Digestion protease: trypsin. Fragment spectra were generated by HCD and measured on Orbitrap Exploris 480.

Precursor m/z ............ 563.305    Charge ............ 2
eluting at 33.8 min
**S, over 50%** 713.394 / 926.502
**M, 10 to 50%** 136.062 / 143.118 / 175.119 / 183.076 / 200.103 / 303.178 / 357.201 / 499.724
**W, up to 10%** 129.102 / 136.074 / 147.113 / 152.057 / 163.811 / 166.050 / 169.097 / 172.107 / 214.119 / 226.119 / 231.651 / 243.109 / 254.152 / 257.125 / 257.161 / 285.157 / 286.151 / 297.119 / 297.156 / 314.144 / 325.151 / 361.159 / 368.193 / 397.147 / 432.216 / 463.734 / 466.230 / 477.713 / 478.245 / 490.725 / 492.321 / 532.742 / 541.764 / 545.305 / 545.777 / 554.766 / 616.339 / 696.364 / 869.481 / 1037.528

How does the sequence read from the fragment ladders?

A neutral mass of 1124.595 Da follows from the precursor at m/z 563.305 with charge 2+.

y ladder (C-terminus first), start = water + proton (19.018):
y1 175.119: +156.101 = R
y2 303.178: +128.059 = Q
y3 432.216: +129.038 = E
y4 545.305: +113.089 = L/I
y5 616.339: +71.034 = A
y6 713.394: +97.055 = P
y(n) 869.481: +156.087 = perhaps R, or G + V (order unknown)
y(n) 926.502: +57.021 = G
Intact peptide (MH+) less the final y ion: 199.10 = perhaps A + Q (order unknown)

b ladder, read from the N-terminal end, beginning with a proton (1.007):
b2 200.103: +199.096 = perhaps A + Q (order unknown)
b3 257.125: +57.022 = G
b4 314.144: +57.019 = G

The complement of y 713.394 lies 99.07 from b 314.144: V

These singly charged ions give only part of the sequence: <199.096>GGVPALEQR. L is written for L/I.

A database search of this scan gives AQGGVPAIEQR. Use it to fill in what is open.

Gap 199.096 -> AQ (199.096)
The peptide's calculated mass is 1124.594 Da.

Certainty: 0.99
Fragment annotation:
internal PA	169.097
a2	172.107
y1	175.119
b2-NH3	183.076
b2	200.103
internal GGV	214.119
internal QGG	243.109
internal GVP	254.152
b3	257.125
y2-NH3	286.151
b4-NH3	297.119
y2	303.178
b4	314.144
y6++	357.201
y3	432.216
y4	545.305
y5	616.339
y6-NH3	696.364
y6	713.394
y8	869.481
y9	926.502
y10-NH3	1037.528